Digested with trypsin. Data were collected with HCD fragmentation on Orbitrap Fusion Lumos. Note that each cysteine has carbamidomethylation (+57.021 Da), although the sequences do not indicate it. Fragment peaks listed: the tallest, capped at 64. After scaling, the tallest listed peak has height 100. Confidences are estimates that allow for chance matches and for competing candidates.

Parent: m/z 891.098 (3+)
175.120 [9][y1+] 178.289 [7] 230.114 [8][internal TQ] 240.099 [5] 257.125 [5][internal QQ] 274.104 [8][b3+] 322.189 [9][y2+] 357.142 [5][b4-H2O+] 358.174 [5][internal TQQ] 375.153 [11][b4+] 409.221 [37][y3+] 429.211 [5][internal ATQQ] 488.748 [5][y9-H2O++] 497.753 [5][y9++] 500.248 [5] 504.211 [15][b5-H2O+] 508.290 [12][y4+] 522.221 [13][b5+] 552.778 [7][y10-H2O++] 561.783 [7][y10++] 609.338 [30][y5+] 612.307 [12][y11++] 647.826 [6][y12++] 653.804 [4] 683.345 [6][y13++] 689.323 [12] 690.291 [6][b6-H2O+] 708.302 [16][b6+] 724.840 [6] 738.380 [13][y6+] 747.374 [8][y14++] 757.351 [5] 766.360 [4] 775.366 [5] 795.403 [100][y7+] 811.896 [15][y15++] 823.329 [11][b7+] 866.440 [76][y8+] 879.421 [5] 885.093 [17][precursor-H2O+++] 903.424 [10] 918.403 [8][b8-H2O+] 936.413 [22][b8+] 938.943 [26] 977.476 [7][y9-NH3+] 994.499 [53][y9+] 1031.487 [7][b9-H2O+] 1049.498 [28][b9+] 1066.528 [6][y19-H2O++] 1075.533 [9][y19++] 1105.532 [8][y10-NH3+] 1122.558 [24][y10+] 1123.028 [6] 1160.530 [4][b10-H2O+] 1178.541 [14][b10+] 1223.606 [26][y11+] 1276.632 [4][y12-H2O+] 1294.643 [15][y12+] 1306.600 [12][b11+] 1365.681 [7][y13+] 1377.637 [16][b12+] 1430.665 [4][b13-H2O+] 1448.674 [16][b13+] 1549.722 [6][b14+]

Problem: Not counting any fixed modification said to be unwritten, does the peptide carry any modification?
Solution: Modifications to report: none.

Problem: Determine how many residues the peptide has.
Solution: Its length is 24 residues.

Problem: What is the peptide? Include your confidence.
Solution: SGETFWDLLEQAATQQAGETVSFR
Chance of being right: 99%
Lower-ranked matches: n/a